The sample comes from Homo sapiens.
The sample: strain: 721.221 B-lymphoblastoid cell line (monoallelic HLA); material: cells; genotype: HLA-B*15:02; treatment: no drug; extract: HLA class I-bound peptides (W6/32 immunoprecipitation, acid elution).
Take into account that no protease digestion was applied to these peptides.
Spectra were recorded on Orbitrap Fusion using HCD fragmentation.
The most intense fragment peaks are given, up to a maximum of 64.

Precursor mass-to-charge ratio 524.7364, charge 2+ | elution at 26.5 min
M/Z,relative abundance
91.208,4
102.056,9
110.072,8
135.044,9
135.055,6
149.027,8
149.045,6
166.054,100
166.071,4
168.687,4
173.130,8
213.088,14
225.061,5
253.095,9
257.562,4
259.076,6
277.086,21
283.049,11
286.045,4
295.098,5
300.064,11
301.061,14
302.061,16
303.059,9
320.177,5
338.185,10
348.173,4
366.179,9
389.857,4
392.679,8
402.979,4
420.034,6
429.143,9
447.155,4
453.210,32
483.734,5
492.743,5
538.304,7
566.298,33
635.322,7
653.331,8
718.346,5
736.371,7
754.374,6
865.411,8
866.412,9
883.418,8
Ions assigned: 166.054 [y1], 295.098 [y2], 338.185 [b3], 453.210 [b4], 566.298 [b5], 653.331 [b6], 754.374 [b7], 883.418 [b8], 277.086 [y2-H2O], 320.177 [b3-H2O], 635.322 [b6-H2O], 736.371 [b7-H2O], 865.411 [b8-H2O], 173.130 [a2], 538.304 [a5], 253.095 [int HD], 366.179 [int LHD], 102.056 [imm(E)], 110.072 [imm(H)]
Plausible peptides:
- SLHDISTEM[+15.9949] (prob. 99%)
Mods: oxidation on M9
Elemental formula: C42H69N11O18S
Theoretical neutral mass: 1047.4543 Da
Precursor mass error: +3.8 ppm
Intensity explained: 60%
Cleavages seen: 6 of 8
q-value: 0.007
Taxon: Homo sapiens
Observed mass: 1047.458 Da